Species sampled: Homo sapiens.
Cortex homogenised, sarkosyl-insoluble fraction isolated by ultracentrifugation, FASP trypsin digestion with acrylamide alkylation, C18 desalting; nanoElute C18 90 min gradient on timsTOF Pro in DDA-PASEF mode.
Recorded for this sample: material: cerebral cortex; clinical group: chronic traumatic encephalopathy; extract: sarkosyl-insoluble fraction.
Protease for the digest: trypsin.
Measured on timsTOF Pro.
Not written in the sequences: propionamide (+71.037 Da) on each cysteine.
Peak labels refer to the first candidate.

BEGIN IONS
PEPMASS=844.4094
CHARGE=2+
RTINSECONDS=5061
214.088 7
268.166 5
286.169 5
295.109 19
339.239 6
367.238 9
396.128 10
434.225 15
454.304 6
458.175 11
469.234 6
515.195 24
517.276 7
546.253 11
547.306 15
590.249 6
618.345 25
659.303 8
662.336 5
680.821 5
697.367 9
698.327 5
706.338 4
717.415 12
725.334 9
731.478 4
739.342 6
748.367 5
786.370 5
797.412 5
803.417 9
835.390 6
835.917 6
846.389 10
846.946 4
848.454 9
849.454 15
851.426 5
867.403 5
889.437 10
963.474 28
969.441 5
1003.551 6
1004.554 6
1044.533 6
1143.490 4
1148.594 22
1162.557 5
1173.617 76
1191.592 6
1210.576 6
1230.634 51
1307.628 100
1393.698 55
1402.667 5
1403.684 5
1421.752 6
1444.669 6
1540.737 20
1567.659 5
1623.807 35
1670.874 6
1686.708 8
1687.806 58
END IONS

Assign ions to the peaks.
internal-GPL	268.166
b(2)	295.109
y(4)	434.225
b(3)	458.175
b(4)	515.195
y(5)	547.306
y(6)	618.345
y(7)	717.415
b(6)	725.334
prec-18^2	835.390
y(8)	848.454
y(9)	963.474
y(11)	1173.617
y(12)	1230.634
y(13)	1393.698
y(14)	1540.737
prec	1687.806

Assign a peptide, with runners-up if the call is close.
FM(+15.99)YGPLDMVALTGEK - 99%

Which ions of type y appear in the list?
y4, y5, y6, y7, y8, y9, y11, y12, y13 and y14.

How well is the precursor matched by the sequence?
The calculated m/z equals 844.4071; accordingly, the error equals +2.7 ppm.